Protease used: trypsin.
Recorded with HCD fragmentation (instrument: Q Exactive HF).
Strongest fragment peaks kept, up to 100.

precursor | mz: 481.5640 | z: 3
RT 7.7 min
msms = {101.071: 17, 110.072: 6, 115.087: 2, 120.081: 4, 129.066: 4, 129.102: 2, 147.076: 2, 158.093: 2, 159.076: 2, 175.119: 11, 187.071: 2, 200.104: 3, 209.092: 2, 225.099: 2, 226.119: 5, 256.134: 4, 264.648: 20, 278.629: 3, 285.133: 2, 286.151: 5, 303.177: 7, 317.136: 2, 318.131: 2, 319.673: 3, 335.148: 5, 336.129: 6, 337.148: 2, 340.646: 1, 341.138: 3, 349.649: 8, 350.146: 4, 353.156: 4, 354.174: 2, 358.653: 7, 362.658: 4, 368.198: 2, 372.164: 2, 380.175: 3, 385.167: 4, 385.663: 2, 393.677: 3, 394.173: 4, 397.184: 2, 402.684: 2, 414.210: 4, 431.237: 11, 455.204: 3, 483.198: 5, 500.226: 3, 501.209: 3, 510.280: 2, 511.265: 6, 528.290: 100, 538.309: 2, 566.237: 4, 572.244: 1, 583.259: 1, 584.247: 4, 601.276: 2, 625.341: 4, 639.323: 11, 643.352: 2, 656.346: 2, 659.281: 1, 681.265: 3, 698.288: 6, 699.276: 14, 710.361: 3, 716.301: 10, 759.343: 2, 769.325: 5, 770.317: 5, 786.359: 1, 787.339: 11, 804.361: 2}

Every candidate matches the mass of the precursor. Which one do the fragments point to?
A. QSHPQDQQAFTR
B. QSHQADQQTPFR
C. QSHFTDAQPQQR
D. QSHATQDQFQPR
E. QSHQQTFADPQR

C fits best.

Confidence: almost certain
Peak identities: [(101.07, "a1"), (110.07, "imm(H)"), (120.08, "imm(F)"), (158.09, "y1-NH3"), (159.08, "internal-DA-CO"), (175.12, "y1"), (187.07, "internal-DA"), (200.10, "internal-AQ"), (225.10, "internal-SH"), (226.12, "internal-QP"), (256.13, "y4-NH3 2+"), (264.65, "y4 2+"), (285.13, "internal-HF"), (286.15, "y2-NH3"), (303.18, "y2"), (335.15, "b3-H2O"), (336.13, "b3-NH3"), (349.65, "b6-H2O 2+"), (353.16, "b3"), (358.65, "b6 2+"), (372.16, "internal-SHF"), (385.17, "b7-H2O 2+"), (385.66, "b7-NH3 2+"), (394.17, "b7 2+"), (414.21, "y3-NH3"), (431.24, "y3"), (483.20, "b4-NH3"), (500.23, "b4"), (501.21, "internal-HFTD"), (510.28, "y4-H2O"), (511.27, "y4-NH3"), (528.29, "y4"), (583.26, "b5-H2O"), (584.25, "b5-NH3"), (601.28, "b5"), (639.32, "y5-NH3"), (656.35, "y5"), (698.29, "b6-H2O"), (699.28, "b6-NH3"), (710.36, "y6-NH3"), (716.30, "b6"), (759.34, "a7"), (769.33, "b7-H2O"), (770.32, "b7-NH3"), (787.34, "b7")]